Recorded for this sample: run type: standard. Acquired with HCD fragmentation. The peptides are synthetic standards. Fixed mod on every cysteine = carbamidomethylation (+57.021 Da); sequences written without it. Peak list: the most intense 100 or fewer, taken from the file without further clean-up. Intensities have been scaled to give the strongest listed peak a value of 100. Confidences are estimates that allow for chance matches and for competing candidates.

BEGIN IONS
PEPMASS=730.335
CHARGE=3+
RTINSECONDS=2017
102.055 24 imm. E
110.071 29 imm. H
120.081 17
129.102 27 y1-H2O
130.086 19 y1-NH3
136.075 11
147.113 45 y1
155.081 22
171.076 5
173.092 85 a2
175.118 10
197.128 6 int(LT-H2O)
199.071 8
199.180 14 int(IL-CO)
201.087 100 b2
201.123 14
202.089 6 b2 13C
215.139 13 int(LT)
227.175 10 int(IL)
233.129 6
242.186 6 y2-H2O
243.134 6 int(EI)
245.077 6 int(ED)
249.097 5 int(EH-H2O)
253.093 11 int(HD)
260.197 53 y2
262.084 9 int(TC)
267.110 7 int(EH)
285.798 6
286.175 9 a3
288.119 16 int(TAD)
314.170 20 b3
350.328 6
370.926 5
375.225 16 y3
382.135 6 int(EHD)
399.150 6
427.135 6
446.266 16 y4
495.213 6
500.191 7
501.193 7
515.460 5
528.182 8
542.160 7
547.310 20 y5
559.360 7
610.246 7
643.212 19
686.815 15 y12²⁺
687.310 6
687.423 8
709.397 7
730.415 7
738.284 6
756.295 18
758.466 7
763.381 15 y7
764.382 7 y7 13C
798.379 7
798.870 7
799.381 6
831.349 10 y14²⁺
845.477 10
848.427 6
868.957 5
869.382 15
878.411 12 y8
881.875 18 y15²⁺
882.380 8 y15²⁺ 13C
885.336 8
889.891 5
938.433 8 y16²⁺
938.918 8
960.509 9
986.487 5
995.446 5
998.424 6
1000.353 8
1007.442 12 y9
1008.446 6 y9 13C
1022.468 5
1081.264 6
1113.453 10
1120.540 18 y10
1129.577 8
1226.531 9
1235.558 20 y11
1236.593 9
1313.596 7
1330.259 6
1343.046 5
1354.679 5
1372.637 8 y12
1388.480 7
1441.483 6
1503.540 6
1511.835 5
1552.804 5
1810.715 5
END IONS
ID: AEILTCEHDIEDSETADLK
Estimated probability: 0.99
Close rivals: none close
Theoretical neutral mass: 2187.9842 Da | Matched intensity: 61% | Order not shown by the fragments: A1-E2, C6-E7, S13-E14